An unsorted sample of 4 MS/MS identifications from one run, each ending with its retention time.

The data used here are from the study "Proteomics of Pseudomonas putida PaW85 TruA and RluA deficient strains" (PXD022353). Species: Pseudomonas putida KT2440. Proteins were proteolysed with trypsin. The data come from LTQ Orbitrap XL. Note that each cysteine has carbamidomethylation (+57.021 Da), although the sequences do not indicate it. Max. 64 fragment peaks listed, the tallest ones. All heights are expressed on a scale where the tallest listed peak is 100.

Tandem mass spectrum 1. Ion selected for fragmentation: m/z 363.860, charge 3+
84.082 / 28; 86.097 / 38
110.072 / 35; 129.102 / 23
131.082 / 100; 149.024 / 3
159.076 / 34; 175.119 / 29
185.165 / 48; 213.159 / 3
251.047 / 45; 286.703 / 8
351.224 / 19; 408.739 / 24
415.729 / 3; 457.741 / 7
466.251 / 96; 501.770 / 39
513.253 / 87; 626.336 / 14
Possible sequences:
- SADDEKRLR	99%
Fragment matches: 175.119 [y1] | 286.703 [y4^2+] | 351.224 [y5^2+] | 408.739 [y6^2+] | 466.251 [y7^2+] | 501.770 [y8^2+] | 159.076 [b2] | 457.741 [y7-17^2+] | 131.082 [a2] | 84.082 [K-17 immonium] | 86.097 [L/I immonium]
Eluted at 26.7 min

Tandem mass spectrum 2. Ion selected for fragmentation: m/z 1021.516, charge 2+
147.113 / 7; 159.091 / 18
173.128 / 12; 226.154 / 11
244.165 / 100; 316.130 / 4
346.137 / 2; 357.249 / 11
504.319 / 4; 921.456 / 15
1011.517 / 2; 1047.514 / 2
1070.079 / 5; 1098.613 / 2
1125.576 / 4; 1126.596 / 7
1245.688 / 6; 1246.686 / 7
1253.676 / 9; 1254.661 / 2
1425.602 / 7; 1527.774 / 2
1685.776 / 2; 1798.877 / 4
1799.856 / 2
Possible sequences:
- TVWESWKESYEIFLPK	90%
Fragment matches: 147.113 [y1] | 244.165 [y2] | 357.249 [y3] | 504.319 [y4] | 1125.576 [y9] | 1253.676 [y10] | 921.456 [y14^2+] | 1685.776 [b13] | 1798.877 [b14] | 226.154 [y2-18] | 173.128 [a2] | 316.130 [WE internal] | 159.091 [W immonium]
Eluted at 224.8 min

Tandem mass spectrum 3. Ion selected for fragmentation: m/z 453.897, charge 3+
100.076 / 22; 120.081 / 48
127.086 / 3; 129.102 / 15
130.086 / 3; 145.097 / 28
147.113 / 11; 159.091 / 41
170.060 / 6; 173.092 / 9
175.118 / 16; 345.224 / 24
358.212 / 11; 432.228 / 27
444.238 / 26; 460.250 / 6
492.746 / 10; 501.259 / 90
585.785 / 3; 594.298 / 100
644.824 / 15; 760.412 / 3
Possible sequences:
- ATWNGDRVDVAR	99%
Fragment matches: 175.118 [y1] | 345.224 [y3] | 460.250 [y4] | 358.212 [y6^2+] | 444.238 [y8^2+] | 501.259 [y9^2+] | 594.298 [y10^2+] | 644.824 [y11^2+] | 173.092 [b2] | 492.746 [y9-17^2+] | 585.785 [y10-17^2+] | 145.097 [a2] | 159.091 [W immonium]
Eluted at 75.6 min

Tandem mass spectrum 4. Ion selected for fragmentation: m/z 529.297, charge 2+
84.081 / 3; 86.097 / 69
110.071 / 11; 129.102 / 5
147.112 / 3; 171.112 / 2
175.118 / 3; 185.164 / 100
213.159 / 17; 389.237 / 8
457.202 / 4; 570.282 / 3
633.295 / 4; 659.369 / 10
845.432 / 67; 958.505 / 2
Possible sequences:
- VIGEGNVIEK	99%
Fragment matches: 147.112 [y1] | 389.237 [y3] | 659.369 [y6] | 845.432 [y8] | 213.159 [b2] | 570.282 [b6] | 129.102 [y1-18] | 185.164 [a2] | 171.112 [IG internal] | 84.081 [K-17 immonium] | 86.097 [L/I immonium]
Eluted at 72.7 min